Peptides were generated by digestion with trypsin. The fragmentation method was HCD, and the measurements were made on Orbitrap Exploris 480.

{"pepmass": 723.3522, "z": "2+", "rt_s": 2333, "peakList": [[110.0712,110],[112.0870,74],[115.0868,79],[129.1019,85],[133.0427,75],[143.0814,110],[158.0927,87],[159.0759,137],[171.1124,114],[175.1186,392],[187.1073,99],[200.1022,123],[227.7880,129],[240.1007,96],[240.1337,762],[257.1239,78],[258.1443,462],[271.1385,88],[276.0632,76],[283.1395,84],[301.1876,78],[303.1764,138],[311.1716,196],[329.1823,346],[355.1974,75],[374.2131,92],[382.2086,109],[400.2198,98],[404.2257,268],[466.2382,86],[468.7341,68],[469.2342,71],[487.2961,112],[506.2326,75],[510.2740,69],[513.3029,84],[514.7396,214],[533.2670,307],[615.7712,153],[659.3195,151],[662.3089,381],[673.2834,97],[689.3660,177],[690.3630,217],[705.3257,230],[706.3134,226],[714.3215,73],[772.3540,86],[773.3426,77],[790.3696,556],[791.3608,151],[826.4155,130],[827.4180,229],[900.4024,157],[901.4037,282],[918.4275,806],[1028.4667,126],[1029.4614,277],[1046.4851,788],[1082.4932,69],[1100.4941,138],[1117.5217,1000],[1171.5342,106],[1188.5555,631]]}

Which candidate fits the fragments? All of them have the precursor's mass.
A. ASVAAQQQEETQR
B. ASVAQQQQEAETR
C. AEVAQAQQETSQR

A = ASVAAQQQEETQR.

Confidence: near certain, 99%
What each peak is: y_9 1117.5217; y_7 918.4275; y_8 1046.4851; b_3-H2O 240.1337; y_10 1188.5555; y_6 790.3696; b_3 258.1443; y_1 175.1186; y_5 662.3089; b_4 329.1823; y_4 533.2670; y_7-NH3 901.4037; y_8-NH3 1029.4614; y_3 404.2257; y_8-H2O^2 514.7396; b_4-H2O 311.1716; y_2 303.1764; y_9-NH3 1100.4941; b_2 159.0759; y_8-H2O 1028.4667; int AQ 200.1022; int VA 171.1124; int AA 143.0814; b_5-H2O 382.2086; y_10-NH3 1171.5342; int SV 187.1073; b_5 400.2198; int AAQ 271.1385; y_1-NH3 158.0927; y_6-H2O 772.3540; int AA-CO 115.0868; a_4 301.1876; int QQ 257.1239; y_6-NH3 773.3426; imm. R-NH3 112.0870